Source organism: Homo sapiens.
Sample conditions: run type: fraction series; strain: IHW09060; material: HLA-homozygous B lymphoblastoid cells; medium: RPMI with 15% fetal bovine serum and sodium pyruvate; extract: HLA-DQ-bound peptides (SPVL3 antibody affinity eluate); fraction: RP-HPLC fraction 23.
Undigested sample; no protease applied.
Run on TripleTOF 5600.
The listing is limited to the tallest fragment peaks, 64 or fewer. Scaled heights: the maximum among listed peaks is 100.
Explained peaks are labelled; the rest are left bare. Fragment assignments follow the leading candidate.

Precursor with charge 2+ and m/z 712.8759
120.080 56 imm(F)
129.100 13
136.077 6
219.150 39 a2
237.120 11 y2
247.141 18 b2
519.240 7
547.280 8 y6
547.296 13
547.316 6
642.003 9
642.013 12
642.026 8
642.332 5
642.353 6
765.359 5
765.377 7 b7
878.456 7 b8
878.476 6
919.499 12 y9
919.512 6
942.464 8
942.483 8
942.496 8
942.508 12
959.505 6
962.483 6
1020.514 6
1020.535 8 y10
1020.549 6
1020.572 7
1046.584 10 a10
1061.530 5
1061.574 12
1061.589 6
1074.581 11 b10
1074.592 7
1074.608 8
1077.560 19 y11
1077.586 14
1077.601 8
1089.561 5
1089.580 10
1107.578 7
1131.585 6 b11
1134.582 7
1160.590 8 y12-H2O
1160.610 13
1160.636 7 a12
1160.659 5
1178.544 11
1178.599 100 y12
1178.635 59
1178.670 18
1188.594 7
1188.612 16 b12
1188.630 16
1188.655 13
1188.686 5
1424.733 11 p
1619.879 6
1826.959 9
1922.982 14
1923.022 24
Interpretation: FVTGTCRLPVGGFA, 0.99
Formula: C65H101N17O17S | Monoisotopic mass: 1423.7282 Da | Precursor mass error: +6.3 ppm | Intensity explained: 43% | Backbone bonds with an ion: 9 of 13 | Order not fixed by the main ion series: F1-V2, C6-R7, P9-V10, F13-A14